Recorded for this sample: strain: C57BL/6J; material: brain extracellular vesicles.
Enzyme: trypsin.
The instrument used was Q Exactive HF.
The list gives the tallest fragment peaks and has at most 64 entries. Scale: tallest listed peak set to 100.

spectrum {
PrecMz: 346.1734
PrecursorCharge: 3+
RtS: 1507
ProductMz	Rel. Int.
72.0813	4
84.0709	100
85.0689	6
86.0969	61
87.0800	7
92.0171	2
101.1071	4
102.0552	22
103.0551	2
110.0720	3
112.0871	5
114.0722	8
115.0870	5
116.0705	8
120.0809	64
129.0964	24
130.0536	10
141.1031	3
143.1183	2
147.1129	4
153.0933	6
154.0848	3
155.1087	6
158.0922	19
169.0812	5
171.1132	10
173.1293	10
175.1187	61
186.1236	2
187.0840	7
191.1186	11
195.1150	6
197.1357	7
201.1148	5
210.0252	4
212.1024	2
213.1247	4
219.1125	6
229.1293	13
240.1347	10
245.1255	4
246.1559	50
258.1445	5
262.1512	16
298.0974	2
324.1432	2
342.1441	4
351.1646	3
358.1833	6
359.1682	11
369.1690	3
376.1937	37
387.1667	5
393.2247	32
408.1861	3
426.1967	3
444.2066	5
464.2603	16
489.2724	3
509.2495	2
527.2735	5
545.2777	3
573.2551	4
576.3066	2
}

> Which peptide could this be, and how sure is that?
KEEGEAFAR (high)

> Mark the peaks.
  120.0809 imm(F)
  175.1187 y1
  246.1559 y2
  376.1937 y3-NH3
  393.2247 y3
  102.0552 imm(E)
  158.0922 y1-NH3
  464.2603 y4
  229.1293 y2-NH3
  191.1186 internal AF-CO
  240.1347 b2-H2O
  219.1125 internal AF
  258.1445 b2
  112.0871 imm(R-NH3)
  444.2066 b4
  573.2551 b5
  101.1071 a1
  426.1967 b4-H2O

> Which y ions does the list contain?
y1, y2, y3 and y4.

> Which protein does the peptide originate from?
Ras-related protein Rab-2A (Rab2a, P53994), residues 131 to 139.

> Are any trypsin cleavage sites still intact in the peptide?
The sequence shows 1: after K1.